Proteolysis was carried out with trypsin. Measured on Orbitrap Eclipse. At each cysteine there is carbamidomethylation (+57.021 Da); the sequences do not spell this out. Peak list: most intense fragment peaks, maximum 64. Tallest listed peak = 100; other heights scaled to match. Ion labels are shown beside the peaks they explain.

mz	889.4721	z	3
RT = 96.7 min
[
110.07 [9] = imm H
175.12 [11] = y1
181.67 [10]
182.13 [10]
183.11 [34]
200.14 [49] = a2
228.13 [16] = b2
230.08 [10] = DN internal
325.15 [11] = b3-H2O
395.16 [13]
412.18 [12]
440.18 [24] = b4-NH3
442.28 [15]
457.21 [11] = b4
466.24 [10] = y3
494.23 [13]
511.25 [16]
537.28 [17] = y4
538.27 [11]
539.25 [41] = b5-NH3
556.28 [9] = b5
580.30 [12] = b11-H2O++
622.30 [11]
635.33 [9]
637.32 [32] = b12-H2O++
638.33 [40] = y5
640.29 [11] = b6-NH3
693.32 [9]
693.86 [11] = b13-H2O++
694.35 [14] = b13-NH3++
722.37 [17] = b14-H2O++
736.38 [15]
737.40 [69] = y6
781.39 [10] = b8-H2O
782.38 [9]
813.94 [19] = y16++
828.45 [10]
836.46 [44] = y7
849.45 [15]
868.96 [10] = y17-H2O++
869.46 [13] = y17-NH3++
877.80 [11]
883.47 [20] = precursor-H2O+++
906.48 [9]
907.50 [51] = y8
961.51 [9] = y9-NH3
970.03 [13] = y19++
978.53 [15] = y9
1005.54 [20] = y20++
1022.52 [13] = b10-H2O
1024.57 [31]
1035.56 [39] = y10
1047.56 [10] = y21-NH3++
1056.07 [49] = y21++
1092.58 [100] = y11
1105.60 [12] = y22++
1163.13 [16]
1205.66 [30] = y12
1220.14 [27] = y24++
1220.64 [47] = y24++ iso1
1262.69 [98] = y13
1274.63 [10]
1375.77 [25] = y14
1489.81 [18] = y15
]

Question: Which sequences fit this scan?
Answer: QVDNVTAALQHNIGLGGAAVVTAYQR, almost certain

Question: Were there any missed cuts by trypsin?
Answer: The peptide contains none.

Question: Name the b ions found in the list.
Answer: b2, b4 and b5.

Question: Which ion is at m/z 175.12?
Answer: The ion y1 accounts for m/z 175.12: the last residue (R), charge 1+.